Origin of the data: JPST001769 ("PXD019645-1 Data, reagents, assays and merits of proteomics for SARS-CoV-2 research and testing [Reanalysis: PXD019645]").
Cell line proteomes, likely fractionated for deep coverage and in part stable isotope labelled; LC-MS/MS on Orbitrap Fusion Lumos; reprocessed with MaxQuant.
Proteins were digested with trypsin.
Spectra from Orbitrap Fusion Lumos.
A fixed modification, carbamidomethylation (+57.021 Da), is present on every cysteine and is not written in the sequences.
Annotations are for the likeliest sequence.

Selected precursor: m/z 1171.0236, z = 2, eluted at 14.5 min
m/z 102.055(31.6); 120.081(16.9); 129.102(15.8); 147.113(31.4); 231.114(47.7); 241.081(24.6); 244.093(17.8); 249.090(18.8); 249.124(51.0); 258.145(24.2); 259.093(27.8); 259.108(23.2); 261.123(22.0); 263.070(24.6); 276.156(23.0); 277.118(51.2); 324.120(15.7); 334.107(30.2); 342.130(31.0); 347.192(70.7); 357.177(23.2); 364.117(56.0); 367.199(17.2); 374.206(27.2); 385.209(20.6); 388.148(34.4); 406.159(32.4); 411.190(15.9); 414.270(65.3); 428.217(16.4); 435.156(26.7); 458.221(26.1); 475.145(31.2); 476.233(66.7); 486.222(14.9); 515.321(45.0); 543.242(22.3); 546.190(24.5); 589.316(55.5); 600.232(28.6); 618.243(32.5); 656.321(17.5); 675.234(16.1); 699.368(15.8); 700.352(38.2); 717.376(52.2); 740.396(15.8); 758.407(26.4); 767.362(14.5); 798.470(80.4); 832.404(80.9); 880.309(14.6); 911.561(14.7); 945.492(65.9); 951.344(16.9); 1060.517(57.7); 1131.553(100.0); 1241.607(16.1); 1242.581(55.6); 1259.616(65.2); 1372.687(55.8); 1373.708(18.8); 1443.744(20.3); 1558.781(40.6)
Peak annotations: a1 102.055, F immonium 120.081, y1-H2O 129.102, y1 147.113, EE-H2O internal 241.081, DQ internal 244.093, TM[+15.9949] internal 249.090, a2 249.124, y2-H2O 258.145, EE internal 259.093, b2-H2O 259.108, M[+15.9949]D internal 263.070, y2 276.156, b2 277.118, M[+15.9949]DA internal 334.107, y3 347.192, IDQ internal 357.177, TM[+15.9949]D internal 364.117, b3-H2O 388.148, b3 406.159, DALQ internal 428.217, TM[+15.9949]DA internal 435.156, y4-H2O 458.221, y4 476.233, DQLE internal 486.222, y5 589.316, b5-H2O 618.243, y6-H2O 699.368, y6-NH3 700.352, y6 717.376, y7 832.404, b7-H2O 880.309, y8 945.492, b8-H2O 951.344, y9 1060.517, y10 1131.553, y11-H2O 1241.607, y11-NH3 1242.581, y11 1259.616, y12 1372.687, y13 1443.744, y14 1558.781
Best hit: EFEETM[+15.9949]DALQADIDQLEAEK
Conf.: secure
Could also be: -
PTMs: oxidation on M6 | Calculated mass: 2340.0315 Da | Matched intensity: 72% | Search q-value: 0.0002